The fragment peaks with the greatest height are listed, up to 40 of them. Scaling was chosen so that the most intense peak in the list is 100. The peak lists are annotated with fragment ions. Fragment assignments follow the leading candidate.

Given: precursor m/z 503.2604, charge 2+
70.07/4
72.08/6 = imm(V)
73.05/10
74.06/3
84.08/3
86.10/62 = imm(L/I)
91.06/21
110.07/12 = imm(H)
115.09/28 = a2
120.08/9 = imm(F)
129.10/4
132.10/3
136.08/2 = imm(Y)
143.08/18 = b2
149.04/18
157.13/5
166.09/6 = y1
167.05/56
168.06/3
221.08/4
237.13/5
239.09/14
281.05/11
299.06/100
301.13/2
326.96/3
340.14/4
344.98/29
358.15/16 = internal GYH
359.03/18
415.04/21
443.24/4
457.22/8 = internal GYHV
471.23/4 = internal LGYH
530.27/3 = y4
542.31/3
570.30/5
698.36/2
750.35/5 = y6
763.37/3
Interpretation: AALGYHVQF
Probability: 0.95
Modified residues: none
Elemental formula: C48H68N12O12
Bonds covered: 4 of 8
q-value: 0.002
From protein: von Willebrand factor A domain-containing protein 1 (VWA1, Q6PCB0)
Protein positions: 360-368
Species: Homo sapiens
Residues whose order the peaks leave open: G4-Y5, H6-Q8

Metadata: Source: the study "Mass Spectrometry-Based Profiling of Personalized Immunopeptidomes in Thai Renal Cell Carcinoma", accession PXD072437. Organism of origin: Homo sapiens. Immunopeptidomes of renal cell carcinoma tumours from 13 patients were profiled to find tumour-specific HLA class I ligands and neoantigens. Patient exome sequencing gave personalised protein databases. Peptides were identified by database search and de novo sequencing, and each tumour's peptides were fractionated and run as a fraction series. Experimental condition: material: kidney tumour tissue; clinical group: renal cell carcinoma; extract: HLA class I immunopeptides (W6/32 immunoprecipitation); fraction: 4. Protease digestion: not performed. Measurements were performed with Q Exactive HF as the instrument.